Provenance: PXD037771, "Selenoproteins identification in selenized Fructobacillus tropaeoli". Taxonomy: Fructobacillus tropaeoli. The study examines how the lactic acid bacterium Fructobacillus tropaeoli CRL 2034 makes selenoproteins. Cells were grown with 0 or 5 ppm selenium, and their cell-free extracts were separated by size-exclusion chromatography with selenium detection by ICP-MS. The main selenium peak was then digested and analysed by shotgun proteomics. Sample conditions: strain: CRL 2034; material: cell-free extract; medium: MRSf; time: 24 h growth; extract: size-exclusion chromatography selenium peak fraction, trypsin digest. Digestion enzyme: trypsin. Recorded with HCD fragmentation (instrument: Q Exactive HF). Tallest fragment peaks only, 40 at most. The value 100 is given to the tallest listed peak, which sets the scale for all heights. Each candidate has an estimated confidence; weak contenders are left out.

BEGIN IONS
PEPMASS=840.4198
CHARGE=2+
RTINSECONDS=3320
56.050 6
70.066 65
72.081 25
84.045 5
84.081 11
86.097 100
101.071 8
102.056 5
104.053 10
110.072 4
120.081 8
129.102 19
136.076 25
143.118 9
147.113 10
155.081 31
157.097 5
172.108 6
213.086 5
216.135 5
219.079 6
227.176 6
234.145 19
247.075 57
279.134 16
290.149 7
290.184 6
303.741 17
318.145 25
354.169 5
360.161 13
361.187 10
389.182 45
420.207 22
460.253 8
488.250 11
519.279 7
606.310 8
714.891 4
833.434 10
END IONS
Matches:
1. MDLPGYAVGGLSVGESK: very high, 99%
Modifications: none; Elemental formula: C73H118N18O25S; Monoisotopic mass: 1678.8236 Da; Error: +0.8 ppm; Matched intensity: 81%; Backbone bonds with an ion: 8 of 16; Protein: Queuine tRNA-ribosyltransferase (tgt, A0A3F3H0S3); Location: 213-229; Taxon: Fructobacillus tropaeoli; Neutral mass: 1678.825 Da; Stretches of unproven order: M1-D2, P4-V8, G9-L11, G14-E15
Fragment matches:
ion	m/z
imm. L/I	86.097
imm. P	70.066
b2	247.075
internal-PGYA	389.182
internal-PG	155.081
imm. Y	136.076
internal-PGY	318.145
imm. V	72.081
y4	420.207
y2	234.145
y1-18	129.102
b3	360.161
imm. K-17	84.081
internal-PGYAV	488.250
y9	833.434
imm. M	104.053
y1	147.113
y6	606.310
y5	519.279
a2	219.079
imm. E-18	84.045
imm. E	102.056
internal-VG	157.097
y2-18	216.135